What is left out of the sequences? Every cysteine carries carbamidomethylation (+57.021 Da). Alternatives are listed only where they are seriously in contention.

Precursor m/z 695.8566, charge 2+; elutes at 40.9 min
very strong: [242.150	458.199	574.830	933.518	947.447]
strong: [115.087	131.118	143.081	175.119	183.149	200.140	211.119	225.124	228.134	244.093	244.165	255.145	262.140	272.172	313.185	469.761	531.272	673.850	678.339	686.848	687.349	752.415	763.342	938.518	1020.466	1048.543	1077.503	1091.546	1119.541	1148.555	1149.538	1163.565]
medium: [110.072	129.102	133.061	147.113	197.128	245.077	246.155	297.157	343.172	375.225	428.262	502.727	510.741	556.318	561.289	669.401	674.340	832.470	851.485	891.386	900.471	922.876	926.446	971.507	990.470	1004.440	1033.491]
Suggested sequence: ARDDTYLQGVPR
Assignment confidence: 99%
Chemical formula: C59H95N19O20
Precursor mass error: -1.0 ppm
Matched intensity: 33%
Bond coverage: 10 of 11
Precursor neutral mass: 1389.699 Da
Order taken from the database: A1-R2
Peak labels: 175.119 (y1) | 211.119 (b2-NH3) | 255.145 (y2-NH3) | 272.172 (y2) | 343.172 (b3) | 428.262 (y4) | 458.199 (b4) | 510.741 (b9++) | 556.318 (y5) | 669.401 (y6) | 686.848 (precursor-H2O++) | 687.349 (precursor-NH3++) | 832.470 (y7) | 933.518 (y8) | 1020.466 (b9) | 1048.543 (y9) | 1091.546 (a10) | 1119.541 (b10) | 1163.565 (y10)

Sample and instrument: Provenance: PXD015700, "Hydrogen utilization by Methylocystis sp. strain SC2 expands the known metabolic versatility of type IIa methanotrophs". The sample under study is from Methylocystis hydrogenophila. Sample details: strain: SC2; material: cells. Proteins were digested with trypsin. Instrument: Q Exactive.